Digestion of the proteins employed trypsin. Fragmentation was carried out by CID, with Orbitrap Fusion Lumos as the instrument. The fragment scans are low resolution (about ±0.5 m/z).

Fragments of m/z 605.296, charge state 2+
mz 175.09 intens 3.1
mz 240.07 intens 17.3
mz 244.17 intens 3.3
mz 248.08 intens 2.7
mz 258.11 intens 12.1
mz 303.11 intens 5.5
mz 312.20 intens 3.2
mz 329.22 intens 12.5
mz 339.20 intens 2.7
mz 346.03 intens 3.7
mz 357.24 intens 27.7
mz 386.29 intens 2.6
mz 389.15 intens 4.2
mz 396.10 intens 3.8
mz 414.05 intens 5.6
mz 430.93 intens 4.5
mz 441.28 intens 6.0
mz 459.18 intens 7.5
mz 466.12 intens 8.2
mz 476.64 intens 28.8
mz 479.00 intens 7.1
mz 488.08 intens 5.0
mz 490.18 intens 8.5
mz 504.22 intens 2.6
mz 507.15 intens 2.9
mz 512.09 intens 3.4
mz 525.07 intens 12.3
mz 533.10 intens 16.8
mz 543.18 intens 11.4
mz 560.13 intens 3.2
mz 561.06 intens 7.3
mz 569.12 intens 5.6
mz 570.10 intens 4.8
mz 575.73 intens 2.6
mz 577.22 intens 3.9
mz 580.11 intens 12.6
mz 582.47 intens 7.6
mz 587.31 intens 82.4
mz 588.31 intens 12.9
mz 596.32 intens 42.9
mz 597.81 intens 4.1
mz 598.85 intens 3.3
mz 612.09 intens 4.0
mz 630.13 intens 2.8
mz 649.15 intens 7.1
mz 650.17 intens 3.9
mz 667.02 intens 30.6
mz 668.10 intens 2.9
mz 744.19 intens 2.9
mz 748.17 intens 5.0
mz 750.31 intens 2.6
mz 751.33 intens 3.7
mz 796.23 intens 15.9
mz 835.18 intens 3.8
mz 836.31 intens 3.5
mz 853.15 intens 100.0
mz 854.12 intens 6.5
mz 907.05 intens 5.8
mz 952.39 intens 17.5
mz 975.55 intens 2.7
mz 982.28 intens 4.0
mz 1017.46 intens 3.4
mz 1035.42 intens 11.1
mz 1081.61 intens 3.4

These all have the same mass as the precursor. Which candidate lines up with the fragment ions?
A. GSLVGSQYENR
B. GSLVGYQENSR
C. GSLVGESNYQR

Candidate C.

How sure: 99%
Interpreted peaks: 853.15 y7, 596.32 p-H2O++, 667.02 y5, 476.64 y8++, 357.24 b4, 952.39 y8, 240.07 b3-H2O, 533.10 y9++, 796.23 y6, 580.11 y4, 329.22 a4, 525.07 b6-H2O, 258.11 b3, 543.18 b6, 1035.42 b10, 466.12 y3, 649.15 y5-H2O, 854.12 y7 M+1, 414.05 b5, 303.11 y2, 612.09 b7-H2O, 835.18 y7-H2O, 396.10 b5-H2O, 1017.46 b10-H2O, 175.09 y1, 744.19 b8, 668.10 y5 M+1, 630.13 b7, 339.20 b4-H2O